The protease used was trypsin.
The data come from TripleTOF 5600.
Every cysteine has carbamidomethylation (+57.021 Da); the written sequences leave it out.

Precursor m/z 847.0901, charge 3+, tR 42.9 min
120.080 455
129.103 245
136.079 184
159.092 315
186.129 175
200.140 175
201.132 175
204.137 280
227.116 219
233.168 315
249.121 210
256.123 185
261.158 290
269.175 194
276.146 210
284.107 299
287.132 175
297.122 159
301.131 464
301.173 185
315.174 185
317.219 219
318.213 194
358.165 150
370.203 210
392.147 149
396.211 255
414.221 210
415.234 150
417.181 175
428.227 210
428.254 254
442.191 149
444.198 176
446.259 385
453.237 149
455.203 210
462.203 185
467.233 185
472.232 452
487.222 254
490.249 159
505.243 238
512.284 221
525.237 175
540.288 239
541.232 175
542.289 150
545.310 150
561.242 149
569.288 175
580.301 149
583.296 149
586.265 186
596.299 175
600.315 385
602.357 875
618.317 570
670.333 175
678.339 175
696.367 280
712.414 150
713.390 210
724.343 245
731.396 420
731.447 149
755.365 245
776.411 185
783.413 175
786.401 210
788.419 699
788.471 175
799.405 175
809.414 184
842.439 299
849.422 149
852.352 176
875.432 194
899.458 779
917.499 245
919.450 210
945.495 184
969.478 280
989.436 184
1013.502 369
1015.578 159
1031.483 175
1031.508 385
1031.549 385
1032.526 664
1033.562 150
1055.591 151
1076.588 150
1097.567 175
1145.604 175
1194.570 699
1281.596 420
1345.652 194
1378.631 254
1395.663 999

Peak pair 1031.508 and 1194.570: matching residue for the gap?
The two peaks differ by 163.062; this matches tyrosine (Y), residue mass 163.063.

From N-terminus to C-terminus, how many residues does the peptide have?
Length: 22 residues.

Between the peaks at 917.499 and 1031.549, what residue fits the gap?
Spacing 114.050 -> asparagine (N), residue mass 114.043.

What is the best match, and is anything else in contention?
IFTQGAIWNINSYDQWGVELGK (prob. 0.99)

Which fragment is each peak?
1395.663 -> y12; 602.357 -> y6; 899.458 -> y8-NH3; 788.419 -> y7; 1194.570 -> y10; 618.317 -> b6; 120.080 -> imm(F); 731.396 -> b7; 1281.596 -> y11; 446.259 -> y4; 600.315 -> b6-H2O; 1031.508 -> y9; 1031.549 -> b9; 1013.502 -> b9-H2O; 159.092 -> imm(W); 233.168 -> a2; 261.158 -> b2; 204.137 -> y2; 428.254 -> y4-H2O; 1378.631 -> y12-NH3; 917.499 -> b8; 129.103 -> y1-H2O; 317.219 -> y3; 428.227 -> int GAIW; 249.121 -> int FT; 713.390 -> b7-H2O; 136.079 -> imm(Y); 287.132 -> int TQG